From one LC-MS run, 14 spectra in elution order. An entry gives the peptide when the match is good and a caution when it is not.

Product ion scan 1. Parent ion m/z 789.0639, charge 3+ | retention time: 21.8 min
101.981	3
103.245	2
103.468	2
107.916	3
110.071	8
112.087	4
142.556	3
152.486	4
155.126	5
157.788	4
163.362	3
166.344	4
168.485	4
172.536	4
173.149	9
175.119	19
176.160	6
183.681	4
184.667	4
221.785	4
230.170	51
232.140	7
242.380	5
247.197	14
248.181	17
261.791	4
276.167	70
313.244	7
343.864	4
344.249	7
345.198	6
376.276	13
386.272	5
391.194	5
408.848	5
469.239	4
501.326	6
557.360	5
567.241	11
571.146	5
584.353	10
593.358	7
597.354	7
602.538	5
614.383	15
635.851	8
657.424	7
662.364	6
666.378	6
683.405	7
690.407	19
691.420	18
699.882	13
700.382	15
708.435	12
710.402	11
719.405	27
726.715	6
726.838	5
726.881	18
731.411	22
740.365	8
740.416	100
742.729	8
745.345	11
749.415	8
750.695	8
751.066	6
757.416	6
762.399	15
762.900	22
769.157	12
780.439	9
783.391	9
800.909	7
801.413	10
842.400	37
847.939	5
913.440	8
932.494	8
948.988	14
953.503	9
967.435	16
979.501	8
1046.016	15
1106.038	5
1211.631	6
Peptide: [TMT6plex]-RVEC[Trioxidation]SDQK[TMT6plex]APPAGEDTR [probable]
Matched peaks:
immonium R-NH3 112.087
y1 175.119
whole tag 230.170
y2 276.167
b1 386.272
y3 391.194
int QK[TMT6plex]A 557.360
int PPAGED 567.241
b3-NH3 597.354
b3 614.383
y10²⁺ 635.851
y11²⁺ 699.882
y11²⁺ isotope 700.382
b8²⁺ 726.881
y7 745.345
b9²⁺ 762.399
b9²⁺ isotope 762.900
p-NH3³⁺ 783.391
y13²⁺ 800.909
y13²⁺ isotope 801.413
y8 842.400
y9 913.440
b6 967.435

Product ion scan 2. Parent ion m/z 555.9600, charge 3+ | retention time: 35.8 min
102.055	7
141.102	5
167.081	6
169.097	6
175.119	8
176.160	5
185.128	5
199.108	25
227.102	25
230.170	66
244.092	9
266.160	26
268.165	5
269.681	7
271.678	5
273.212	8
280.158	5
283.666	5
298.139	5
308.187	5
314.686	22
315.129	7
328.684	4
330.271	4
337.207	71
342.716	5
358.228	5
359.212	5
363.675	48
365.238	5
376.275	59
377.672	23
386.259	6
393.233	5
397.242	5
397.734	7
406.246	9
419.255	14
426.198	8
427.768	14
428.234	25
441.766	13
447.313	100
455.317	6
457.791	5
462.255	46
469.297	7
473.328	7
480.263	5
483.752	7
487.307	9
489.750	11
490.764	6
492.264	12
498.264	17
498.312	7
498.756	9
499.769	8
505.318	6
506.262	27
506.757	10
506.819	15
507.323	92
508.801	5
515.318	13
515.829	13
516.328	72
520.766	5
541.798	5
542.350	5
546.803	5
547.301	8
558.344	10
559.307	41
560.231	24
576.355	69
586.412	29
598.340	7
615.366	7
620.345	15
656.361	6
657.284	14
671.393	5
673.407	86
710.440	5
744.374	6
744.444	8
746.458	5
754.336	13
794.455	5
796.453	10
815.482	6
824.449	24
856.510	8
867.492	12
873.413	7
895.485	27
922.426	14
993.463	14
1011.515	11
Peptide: [TMT6plex]-YS[Phospho]PPPAAPEAK[TMT6plex] [confident]
Matched peaks:
immonium E 102.055
whole tag 230.170
int APE 298.139
y4²⁺ 337.207
a1 365.238
y1 376.275
b1 393.233
y2 447.313
b2-H3PO4 462.255
y3-H2O 558.344
b3-H3PO4 559.307
b2 560.231
y3 576.355
b4-H3PO4 656.361
b3 657.284
y4 673.407
y5 744.444
b4 754.336
y6 815.482
b6-H3PO4 824.449
b7-H3PO4 895.485
b6 922.426
b7 993.463

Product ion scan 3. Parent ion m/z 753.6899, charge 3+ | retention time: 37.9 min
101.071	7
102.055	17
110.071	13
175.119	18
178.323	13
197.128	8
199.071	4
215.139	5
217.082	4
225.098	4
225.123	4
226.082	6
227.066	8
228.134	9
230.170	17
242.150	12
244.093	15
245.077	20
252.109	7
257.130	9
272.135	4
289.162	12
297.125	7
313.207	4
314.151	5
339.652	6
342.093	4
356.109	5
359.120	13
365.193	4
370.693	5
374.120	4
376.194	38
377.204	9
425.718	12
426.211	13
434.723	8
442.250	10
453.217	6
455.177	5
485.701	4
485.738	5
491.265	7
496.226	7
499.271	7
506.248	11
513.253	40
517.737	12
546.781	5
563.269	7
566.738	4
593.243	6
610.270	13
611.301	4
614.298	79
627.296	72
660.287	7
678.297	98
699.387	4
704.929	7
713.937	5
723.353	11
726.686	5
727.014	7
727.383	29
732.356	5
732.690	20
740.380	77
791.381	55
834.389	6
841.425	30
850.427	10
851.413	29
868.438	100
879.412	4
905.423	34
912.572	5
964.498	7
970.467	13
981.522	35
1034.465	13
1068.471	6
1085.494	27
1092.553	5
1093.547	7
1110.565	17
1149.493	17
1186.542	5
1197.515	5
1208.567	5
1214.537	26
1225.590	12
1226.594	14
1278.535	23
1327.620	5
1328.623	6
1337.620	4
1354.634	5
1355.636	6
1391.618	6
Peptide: [TMT6plex]-MEGDLNEMEIQLNHSNR [probable]
Matched peaks:
immonium Q 101.071
immonium E 102.055
immonium H 110.071
y1 175.119
int HS 225.098
int NE-H2O 226.082
int LN 228.134
whole tag 230.170
int IQ 242.150
int NE 244.093
int NH 252.109
y4²⁺ 257.130
y2-NH3 272.135
y2 289.162
y5²⁺ 314.151
int LNH 365.193
y6²⁺ 370.693
y3 376.194
y7-H2O²⁺ 425.718
y7-NH3²⁺ 426.211
y7²⁺ 434.723
y8²⁺ 491.265
y4-NH3 496.226
y4 513.253
y9-H2O²⁺ 546.781
y5-NH3 610.270
y5 627.296
y6-NH3 723.353
y6 740.380
y7-H2O 850.427
y7-NH3 851.413
y7 868.438
y8-NH3 964.498
y8 981.522
b16-NH3²⁺ 1034.465
y9-H2O 1092.553
y9-NH3 1093.547
y9 1110.565

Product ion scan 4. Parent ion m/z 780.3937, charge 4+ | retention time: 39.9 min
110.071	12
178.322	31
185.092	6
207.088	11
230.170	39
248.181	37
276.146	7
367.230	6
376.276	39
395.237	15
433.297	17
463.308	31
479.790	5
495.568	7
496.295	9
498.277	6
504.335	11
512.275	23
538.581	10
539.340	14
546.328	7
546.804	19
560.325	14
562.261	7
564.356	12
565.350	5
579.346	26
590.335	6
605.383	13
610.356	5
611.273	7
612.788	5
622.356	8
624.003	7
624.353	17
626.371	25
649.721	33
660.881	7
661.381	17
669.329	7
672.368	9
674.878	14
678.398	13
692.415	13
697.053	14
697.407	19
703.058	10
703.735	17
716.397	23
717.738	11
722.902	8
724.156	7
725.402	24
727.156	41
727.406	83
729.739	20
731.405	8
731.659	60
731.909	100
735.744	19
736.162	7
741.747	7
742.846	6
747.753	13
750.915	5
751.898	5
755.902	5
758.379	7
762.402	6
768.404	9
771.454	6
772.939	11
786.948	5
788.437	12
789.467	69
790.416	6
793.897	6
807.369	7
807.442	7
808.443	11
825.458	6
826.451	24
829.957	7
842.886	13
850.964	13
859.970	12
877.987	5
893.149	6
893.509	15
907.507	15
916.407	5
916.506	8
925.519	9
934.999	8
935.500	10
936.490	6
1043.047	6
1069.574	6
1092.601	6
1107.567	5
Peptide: [TMT6plex]-HTFGQK[TMT6plex]PSLST[Phospho]EDSQEENTSK[TMT6plex] selected as M+1 [unlikely]; else [TMT6plex]-HTFGQK[TMT6plex]PSLS[Phospho]TEDSQEENTSK[TMT6plex] selected as M+1 [unlikely]; else [TMT6plex]-HTFGQK[TMT6plex]PS[Phospho]LSTEDSQEENTSK[TMT6plex] selected as M+1 [unlikely]; else [TMT6plex]-HTFGQK[TMT6plex]PSLSTEDS[Phospho]QEENTSK[TMT6plex] selected as M+1 [unlikely]
The site of the modification is ambiguous.
Matched peaks, taking the likeliest candidate:
immonium H 110.071
whole tag 230.170
b1 367.230
y1 376.276
y2 463.308
y3 564.356
b6²⁺ 579.346
b4 672.368
y4 678.398
y5-NH3 790.416
y5 807.442
y5 isotope 808.443
b13-H3PO4²⁺ 934.999
b13-H3PO4²⁺ isotope 935.500
y6 936.490

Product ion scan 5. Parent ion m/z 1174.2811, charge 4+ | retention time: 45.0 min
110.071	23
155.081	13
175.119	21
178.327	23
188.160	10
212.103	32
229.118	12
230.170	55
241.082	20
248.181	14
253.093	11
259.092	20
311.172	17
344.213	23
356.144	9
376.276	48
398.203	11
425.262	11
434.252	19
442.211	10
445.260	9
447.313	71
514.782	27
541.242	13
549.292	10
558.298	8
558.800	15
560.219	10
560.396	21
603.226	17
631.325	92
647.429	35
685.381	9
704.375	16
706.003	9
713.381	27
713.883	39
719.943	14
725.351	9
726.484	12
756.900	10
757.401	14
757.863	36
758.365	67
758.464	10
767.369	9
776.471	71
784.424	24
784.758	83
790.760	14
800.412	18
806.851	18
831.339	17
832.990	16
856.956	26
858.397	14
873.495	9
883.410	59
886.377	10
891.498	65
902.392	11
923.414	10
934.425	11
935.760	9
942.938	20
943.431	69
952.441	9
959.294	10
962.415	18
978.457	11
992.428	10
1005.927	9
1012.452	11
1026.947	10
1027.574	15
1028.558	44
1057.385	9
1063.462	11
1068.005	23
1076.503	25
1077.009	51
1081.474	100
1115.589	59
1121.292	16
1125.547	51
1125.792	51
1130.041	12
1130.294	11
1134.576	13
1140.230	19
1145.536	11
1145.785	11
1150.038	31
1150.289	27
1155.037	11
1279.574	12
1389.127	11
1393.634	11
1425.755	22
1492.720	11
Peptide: [TMT6plex]-NTADHDES[Phospho]PPRT[Phospho]PTGNAPSSESDIDISSPNVSHDESIAK[TMT6plex] selected as M+1 [probable]
Matched peaks:
immonium H 110.071
int PN 212.103
int DI 229.118
whole tag 230.170
int DH 253.093
int PNV 311.172
b1 344.213
y1 376.276
int SPNV 398.203
b6²⁺ 442.211
b2 445.260
y2 447.313
y7²⁺ 514.782
b8-H3PO4²⁺ 541.242
y8-H2O²⁺ 549.292
y8²⁺ 558.298
y8²⁺ isotope 558.800
y3 560.396
int PSSESD 603.226
b4 631.325
y4 647.429
y11-H2O²⁺ 704.375
y11²⁺ 713.381
y11²⁺ isotope 713.883
y12²⁺ 756.900
y12²⁺ isotope 757.401
y5-H2O 758.464
y5 776.471
y13²⁺ 800.412
b12-H3PO4²⁺ 806.851
y14²⁺ 856.956
y6-H2O 873.495
b6 883.410
y6 891.498
b7 1012.452
b17-H3PO4²⁺ 1026.947
y7 1028.558
b8-H3PO4 1081.474
y8 1115.589
y11 1425.755

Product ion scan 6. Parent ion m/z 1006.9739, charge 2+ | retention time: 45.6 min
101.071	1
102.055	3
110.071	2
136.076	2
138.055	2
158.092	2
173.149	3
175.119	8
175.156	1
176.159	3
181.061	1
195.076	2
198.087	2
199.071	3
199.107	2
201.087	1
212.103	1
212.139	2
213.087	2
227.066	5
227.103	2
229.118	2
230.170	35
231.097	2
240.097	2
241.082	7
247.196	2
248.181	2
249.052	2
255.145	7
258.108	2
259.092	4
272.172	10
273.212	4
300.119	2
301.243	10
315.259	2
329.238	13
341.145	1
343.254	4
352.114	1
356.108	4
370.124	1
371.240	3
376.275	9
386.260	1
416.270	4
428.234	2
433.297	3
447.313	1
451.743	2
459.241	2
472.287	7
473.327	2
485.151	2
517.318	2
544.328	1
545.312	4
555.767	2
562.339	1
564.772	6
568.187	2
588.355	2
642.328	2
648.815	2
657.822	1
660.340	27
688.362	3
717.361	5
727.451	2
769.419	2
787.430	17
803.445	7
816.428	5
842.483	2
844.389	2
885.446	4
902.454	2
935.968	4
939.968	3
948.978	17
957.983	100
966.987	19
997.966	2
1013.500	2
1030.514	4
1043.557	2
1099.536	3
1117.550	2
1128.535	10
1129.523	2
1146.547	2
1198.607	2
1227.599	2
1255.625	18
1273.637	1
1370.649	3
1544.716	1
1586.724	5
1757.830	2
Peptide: [TMT6plex]-VS[Phospho]Q[Deamidated]DGVSQDVSETVPR [probable]
Matched peaks:
immonium Q 101.071
immonium E 102.055
y1-NH3 158.092
y1 175.119
int ET-H2O 213.087
whole tag 230.170
int ET 231.097
y2-NH3 255.145
y2 272.172
a1 301.243
b1 329.238
y3 371.240
y4 472.287
b4-H3PO4 642.328
y6 688.362
y7-H2O 769.419
y7 787.430
b7-H3PO4 885.446
y8 902.454
p-H3PO4²⁺ 957.983
p-H2O²⁺ 997.966
b8-H3PO4 1013.500
y9 1030.514
y10-H2O 1099.536
y10 1117.550
b9-H3PO4 1128.535
y11-H2O 1198.607
b10-H3PO4 1227.599
y12-H2O 1255.625
y12 1273.637
y13-H2O 1370.649
b13-H3PO4 1544.716
y15-H3PO4 1586.724

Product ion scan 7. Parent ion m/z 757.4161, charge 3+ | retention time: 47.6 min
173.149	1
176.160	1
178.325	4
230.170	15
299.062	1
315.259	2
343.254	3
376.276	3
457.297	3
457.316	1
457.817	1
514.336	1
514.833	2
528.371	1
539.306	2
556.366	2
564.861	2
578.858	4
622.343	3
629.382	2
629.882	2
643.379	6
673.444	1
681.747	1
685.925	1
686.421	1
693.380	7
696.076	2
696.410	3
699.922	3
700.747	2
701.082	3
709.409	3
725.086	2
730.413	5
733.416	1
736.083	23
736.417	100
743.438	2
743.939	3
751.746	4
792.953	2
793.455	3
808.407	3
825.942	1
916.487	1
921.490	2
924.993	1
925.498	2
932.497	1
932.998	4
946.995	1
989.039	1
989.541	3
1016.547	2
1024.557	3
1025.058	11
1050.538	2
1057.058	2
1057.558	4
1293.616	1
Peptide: [TMT6plex]-LNVK[TMT6plex]NEELDAM[Oxidation]M[Dioxidation]K[TMT6plex] [possible]
Matched peaks:
whole tag 230.170
a1 315.259
b1 343.254
y1 376.276
b2 457.297
b4²⁺ 457.316
b4²⁺ isotope 457.817
b5²⁺ 514.336
b5²⁺ isotope 514.833
a3 528.371
y2 539.306
b3 556.366
b6²⁺ 578.858
y3-CH4SO 622.343
b7²⁺ 643.379
y4-CH4SO 693.380
b8²⁺ 699.922
p-CH4SO³⁺ 736.083
p-NH3³⁺ 751.746
b10²⁺ 792.953
b10²⁺ isotope 793.455
y5-CH4SO 808.407
y6-CH4SO 921.490
y7-CH4SO 1050.538
y9-CH4SO 1293.616

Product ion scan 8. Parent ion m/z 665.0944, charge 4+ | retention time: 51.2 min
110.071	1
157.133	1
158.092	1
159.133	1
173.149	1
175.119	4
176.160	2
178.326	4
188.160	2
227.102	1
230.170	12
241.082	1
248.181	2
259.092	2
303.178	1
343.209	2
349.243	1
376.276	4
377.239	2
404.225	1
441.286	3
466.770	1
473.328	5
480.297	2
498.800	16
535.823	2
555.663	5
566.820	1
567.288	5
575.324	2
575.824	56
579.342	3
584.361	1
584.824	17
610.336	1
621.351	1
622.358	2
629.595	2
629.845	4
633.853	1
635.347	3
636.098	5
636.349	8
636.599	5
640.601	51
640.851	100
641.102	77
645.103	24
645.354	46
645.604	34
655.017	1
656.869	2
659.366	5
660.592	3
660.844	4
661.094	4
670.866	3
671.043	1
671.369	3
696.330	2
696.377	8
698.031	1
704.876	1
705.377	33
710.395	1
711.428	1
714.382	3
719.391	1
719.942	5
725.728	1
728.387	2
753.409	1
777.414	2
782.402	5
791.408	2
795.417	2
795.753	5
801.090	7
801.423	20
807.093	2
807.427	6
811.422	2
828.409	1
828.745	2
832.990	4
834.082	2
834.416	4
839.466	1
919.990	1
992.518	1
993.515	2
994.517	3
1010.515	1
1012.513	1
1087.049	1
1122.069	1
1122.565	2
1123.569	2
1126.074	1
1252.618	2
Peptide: [TMT6plex]-FFK[TMT6plex]N[Deamidated]GDT[Phospho]ASPK[TMT6plex]EYTAGR [probable]
Matched peaks:
y1-NH3 158.092
y1 175.119
whole tag 230.170
y3 303.178
a1 349.243
b1 377.239
y4 404.225
b3²⁺ 441.286
b4²⁺ 498.800
y8-H2O²⁺ 566.820
y5 567.288
y8²⁺ 575.824
int PK[TMT6plex]E 584.361
b6²⁺ 584.824
y9-H2O²⁺ 610.336
p-H3PO4⁴⁺ 640.601
p-H3PO4⁴⁺ isotope 640.851
p-H3PO4⁴⁺ 2nd isotope 641.102
p-H2O⁴⁺ 660.592
p-NH3⁴⁺ 660.844
p-NH3⁴⁺ isotope 661.094
y6 696.330
y11-H3PO4²⁺ 696.377
b9-H3PO4²⁺ 705.377
y13-H3PO4²⁺ 782.402

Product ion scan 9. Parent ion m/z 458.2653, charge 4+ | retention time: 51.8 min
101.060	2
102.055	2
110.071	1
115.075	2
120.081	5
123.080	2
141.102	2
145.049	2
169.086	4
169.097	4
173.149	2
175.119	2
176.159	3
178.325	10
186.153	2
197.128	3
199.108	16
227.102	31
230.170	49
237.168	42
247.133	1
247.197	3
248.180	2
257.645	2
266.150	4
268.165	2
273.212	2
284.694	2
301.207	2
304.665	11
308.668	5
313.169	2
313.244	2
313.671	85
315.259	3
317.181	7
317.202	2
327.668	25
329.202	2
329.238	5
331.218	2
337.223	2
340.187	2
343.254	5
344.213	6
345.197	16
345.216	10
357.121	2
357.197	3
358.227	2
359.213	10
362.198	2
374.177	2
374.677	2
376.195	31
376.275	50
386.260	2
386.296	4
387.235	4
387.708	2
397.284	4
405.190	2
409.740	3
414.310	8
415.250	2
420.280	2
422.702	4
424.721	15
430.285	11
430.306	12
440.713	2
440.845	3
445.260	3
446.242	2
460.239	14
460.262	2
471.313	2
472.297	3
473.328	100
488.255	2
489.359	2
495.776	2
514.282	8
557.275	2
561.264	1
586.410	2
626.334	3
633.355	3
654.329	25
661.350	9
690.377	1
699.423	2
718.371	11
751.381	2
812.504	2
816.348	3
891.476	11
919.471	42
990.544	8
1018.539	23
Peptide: [TMT6plex]-EES[Dehydrated]PPPAVPEIPK[TMT6plex] [probable]
Matched peaks:
immonium E 102.055
whole tag 230.170
y2²⁺ 237.168
int PPA 266.150
int PAV 268.165
a1 331.218
int PEI 340.187
y4²⁺ 358.227
b1 359.213
y1 376.275
a2 460.262
y2 473.328
b2 488.255
b3 557.275
y3 586.410
a4 626.334
b4 654.329
b5 751.381
y5 812.504
a7 891.476
b7 919.471
a8 990.544
b8 1018.539

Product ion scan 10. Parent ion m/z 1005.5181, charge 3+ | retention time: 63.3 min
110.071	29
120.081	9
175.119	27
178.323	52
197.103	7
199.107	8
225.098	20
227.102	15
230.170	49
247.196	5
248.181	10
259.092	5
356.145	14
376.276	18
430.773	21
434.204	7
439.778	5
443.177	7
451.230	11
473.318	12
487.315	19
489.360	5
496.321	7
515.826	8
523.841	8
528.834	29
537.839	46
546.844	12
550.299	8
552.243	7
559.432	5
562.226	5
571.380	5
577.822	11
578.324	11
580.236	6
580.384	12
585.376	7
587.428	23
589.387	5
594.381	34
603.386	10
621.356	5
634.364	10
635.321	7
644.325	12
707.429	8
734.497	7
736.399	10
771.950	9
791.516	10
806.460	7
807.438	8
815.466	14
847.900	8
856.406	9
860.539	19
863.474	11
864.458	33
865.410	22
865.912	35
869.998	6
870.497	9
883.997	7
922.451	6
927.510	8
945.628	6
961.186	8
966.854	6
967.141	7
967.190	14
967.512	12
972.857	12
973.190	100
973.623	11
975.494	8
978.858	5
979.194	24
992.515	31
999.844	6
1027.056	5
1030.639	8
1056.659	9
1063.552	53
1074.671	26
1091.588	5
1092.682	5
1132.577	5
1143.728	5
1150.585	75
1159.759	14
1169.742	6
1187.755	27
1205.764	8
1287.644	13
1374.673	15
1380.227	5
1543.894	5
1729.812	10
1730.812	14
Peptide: [TMT6plex]-K[TMT6plex]FGSLTLPEESHS[Phospho]AQGASVVFQ[Deamidated]R [probable]
Matched peaks:
immonium H 110.071
immonium F 120.081
y1 175.119
int SH-CO 197.103
int PE-CO 199.107
int SH 225.098
int PE 227.102
whole tag 230.170
int EE 259.092
int PEE 356.145
b4-H2O²⁺ 430.773
y3-NH3 434.204
b4²⁺ 439.778
int PEES 443.177
y3 451.230
b5-H2O²⁺ 487.315
b5²⁺ 496.321
b6-H2O²⁺ 537.839
b6²⁺ 546.844
y4 550.299
a1 559.432
int PEESH 580.236
b1 587.428
b7-H2O²⁺ 594.381
b7²⁺ 603.386
y12-H3PO4²⁺ 635.321
b9-H2O²⁺ 707.429
b2 734.497
y6 736.399
b10-H2O²⁺ 771.950
b3 791.516
y7 807.438
b11-H2O²⁺ 815.466
y16-H3PO4²⁺ 856.406
b4-H2O 860.539
y8 864.458
b12-H2O²⁺ 883.997
b13-H3PO4²⁺ 927.510
p-H3PO4³⁺ 972.857
b5-H2O 973.623
y9-NH3 975.494
y9 992.515
p-NH3³⁺ 999.844
b15-H3PO4²⁺ 1027.056
y10 1063.552
b6-H2O 1074.671
b6 1092.682
y11-H3PO4 1132.577
b7-H2O 1187.755
b7 1205.764

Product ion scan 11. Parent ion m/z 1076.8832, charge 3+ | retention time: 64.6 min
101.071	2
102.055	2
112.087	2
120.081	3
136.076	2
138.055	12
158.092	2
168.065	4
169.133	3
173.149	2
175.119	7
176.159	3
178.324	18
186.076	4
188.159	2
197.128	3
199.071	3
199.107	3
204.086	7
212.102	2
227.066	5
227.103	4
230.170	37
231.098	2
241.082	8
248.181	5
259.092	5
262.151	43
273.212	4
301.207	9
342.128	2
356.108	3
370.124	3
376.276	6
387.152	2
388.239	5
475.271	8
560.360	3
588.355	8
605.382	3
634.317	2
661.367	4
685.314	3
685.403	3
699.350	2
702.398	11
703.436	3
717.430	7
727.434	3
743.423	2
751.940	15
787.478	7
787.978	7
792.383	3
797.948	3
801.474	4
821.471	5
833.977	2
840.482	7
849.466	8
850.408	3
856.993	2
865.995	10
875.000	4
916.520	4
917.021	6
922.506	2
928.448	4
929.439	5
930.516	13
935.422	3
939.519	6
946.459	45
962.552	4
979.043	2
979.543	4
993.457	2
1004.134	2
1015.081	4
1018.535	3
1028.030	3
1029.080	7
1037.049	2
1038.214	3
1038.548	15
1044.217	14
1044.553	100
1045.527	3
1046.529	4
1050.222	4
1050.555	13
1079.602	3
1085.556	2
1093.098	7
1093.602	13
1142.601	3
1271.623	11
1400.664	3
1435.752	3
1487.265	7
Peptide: [TMT6plex]-ASSLNFLNK[TMT6plex]S[Phospho]VEEPVQPGGTGLSDSR selected as M+1 [confident]
Matched peaks:
immonium Q 101.071
immonium E 102.055
immonium R-NH3 112.087
immonium F 120.081
y1-NH3 158.092
y1 175.119
int PGG 212.102
whole tag 230.170
y2 262.151
a1 273.212
b1 301.207
b2 388.239
b3 475.271
a4 560.360
b4 588.355
y6 634.317
b5 702.398
b9²⁺ 717.430
b10-H3PO4²⁺ 751.940
y8 792.383
b11-H3PO4²⁺ 801.474
a6 821.471
b6 849.466
b12-H3PO4²⁺ 865.995
y10-H2O 928.448
y10-NH3 929.439
b13-H3PO4²⁺ 930.516
y10 946.459
b7 962.552
b14-H3PO4²⁺ 979.043
b14-H3PO4²⁺ isotope 979.543
b14²⁺ 1028.030

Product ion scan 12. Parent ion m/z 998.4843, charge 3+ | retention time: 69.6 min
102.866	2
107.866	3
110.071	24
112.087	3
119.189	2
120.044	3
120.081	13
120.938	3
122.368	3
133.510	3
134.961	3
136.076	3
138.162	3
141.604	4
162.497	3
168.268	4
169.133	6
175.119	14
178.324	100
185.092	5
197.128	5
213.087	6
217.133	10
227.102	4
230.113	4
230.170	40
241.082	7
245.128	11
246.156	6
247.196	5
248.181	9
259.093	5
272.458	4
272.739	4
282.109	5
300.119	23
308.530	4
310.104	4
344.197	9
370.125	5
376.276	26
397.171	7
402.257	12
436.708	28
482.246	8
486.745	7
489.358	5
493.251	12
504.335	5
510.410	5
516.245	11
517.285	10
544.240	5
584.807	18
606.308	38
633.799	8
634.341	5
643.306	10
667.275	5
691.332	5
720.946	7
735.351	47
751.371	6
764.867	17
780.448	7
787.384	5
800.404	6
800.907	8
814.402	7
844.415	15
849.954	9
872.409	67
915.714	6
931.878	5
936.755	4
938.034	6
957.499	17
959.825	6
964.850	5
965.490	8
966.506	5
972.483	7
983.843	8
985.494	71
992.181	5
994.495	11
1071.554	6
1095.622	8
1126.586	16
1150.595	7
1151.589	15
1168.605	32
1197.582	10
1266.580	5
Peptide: [TMT6plex]-FNDEHIPDSPFVVPVASLS[Phospho]DDARR selected as M+1 [possible]; else [TMT6plex]-FNDEHIPDSPFVVPVAS[Phospho]LSDDARR selected as M+1 [unlikely]
The site of the modification is ambiguous.
Matched peaks, taking the likeliest candidate:
immonium H 110.071
immonium R-NH3 112.087
immonium F 120.081
int VP-CO 169.133
y1 175.119
int SP 185.092
int VP 197.128
int PD 213.087
int PF-CO 217.133
whole tag 230.170
int PF 245.128
int PDS-H2O 282.109
int PDS 300.119
int PFV 344.197
int PDSP 397.171
y3 402.257
b5²⁺ 436.708
y9-H3PO4²⁺ 486.745
b6²⁺ 493.251
y4 517.285
int PDSPF 544.240
y11-H3PO4²⁺ 584.807
b3 606.308
y11²⁺ 633.799
y12-H3PO4²⁺ 634.341
int PDSPFV 643.306
b10²⁺ 691.332
b4 735.351
b11²⁺ 764.867
b12²⁺ 814.402
a5 844.415
b5 872.409
a6 957.499
p-H3PO4³⁺ 965.490
y9-H3PO4 972.483
b6 985.494
y10-H3PO4 1071.554
y11-H3PO4 1168.605
b8 1197.582
y11 1266.580

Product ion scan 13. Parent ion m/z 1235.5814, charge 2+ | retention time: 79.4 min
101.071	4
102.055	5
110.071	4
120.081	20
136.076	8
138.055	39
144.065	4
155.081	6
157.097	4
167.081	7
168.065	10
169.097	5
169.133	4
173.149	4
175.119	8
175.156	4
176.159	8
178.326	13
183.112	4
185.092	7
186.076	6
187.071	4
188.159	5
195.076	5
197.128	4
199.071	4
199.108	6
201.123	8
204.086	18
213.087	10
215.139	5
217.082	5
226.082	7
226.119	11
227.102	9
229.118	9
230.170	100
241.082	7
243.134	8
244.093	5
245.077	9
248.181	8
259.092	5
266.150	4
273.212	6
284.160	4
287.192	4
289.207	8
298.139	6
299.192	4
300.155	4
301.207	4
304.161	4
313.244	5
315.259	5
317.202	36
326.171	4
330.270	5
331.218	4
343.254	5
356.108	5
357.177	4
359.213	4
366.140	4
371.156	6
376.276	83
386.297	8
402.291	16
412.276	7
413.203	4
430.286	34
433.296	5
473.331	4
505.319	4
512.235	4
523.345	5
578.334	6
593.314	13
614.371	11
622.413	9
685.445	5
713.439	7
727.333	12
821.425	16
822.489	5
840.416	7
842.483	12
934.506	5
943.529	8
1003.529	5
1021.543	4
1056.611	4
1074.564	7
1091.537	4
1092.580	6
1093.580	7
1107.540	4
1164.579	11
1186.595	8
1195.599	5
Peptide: [TMT6plex]-SLPSVETLGC[Methylthio]TS[Phospho]VIC[Methylthio]SDK[TMT6plex] selected as M+1 [possible]; else [TMT6plex]-SLPSVETLGC[Methylthio]T[Phospho]SVIC[Methylthio]SDK[TMT6plex] selected as M+1 [possible]
The site of the modification is ambiguous.
Matched peaks, taking the likeliest candidate:
immonium E 102.055
whole tag 230.170
int PSV-H2O 266.150
int PSV 284.160
a1 289.207
b1 317.202
y1 376.276
a2 402.291
b2-H2O 412.276
int PSVE 413.203
b2 430.286
y3 578.334
b4 614.371
a5 685.445
b5 713.439
y4 727.333
y5 840.416
b6 842.483
b7 943.529
b8 1056.611

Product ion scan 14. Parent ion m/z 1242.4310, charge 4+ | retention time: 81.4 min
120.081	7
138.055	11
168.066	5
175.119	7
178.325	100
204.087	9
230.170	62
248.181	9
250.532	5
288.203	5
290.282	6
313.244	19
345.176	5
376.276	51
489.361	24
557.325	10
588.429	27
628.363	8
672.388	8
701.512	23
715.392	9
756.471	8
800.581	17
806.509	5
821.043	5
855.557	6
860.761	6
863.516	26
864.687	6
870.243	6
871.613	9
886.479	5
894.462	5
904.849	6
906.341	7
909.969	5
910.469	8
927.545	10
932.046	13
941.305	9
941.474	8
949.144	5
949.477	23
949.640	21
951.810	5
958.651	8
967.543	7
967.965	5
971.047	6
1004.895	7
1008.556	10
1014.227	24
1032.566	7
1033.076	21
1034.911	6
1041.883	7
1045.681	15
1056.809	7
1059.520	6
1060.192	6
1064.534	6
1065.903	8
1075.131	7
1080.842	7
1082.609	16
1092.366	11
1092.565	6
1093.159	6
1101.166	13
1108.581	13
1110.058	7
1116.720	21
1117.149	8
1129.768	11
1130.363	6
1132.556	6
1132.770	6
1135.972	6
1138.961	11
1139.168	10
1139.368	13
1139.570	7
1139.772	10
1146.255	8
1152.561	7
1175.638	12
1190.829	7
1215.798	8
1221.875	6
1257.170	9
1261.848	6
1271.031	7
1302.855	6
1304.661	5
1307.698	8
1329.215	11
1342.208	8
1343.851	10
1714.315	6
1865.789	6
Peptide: [TMT6plex]-NNVASLVINK[TMT6plex]VDHSDVGEYTC[Methylthio]K[TMT6plex]AENSVGAVASSAVLVIK[TMT6plex] selected as M+3 [likely]; else [TMT6plex]-NNVASLVINK[TMT6plex]VDHSDVGEYTC[Methylthio]K[TMT6plex]AEN[Deamidated]SVGAVASSAVLVIK[TMT6plex] selected as M+2 [unlikely]
A deamidated peptide is hard to tell from a heavier isotope of the unmodified one.
Matched peaks, taking the likeliest candidate:
whole tag 230.170
int VASS 345.176
y1 376.276
y2 489.361
b3 557.325
y3 588.429
b4 628.363
int K[TMT6plex]AEN 672.388
y4 701.512
b5 715.392
b10²⁺ 756.471
y5 800.581
b12²⁺ 863.516
y6 871.613
b7 927.545
b13²⁺ 932.046
y7 958.651
b15²⁺ 1033.076
y8 1045.681
b16²⁺ 1082.609
y18²⁺ 1101.166
y9 1116.720
b18²⁺ 1175.638
y10 1215.798
b19²⁺ 1257.170
b20²⁺ 1307.698
y12 1343.851

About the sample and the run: The sample analysed here came from Mus musculus. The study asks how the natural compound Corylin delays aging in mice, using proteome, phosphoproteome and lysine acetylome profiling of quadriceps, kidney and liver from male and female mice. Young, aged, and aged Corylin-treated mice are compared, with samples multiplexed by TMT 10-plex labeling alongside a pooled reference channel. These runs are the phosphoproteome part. Sample conditions: strain: C57BL/6J; material: quadriceps muscle; extract: TiO2 phosphopeptide enrichment (acetyl-lysine flow-through); sex: male; mixed groups: young, aged, aged + Corylin, pooled reference. Digestion of the proteins employed trypsin. Note that the instrument was Orbitrap Fusion Lumos.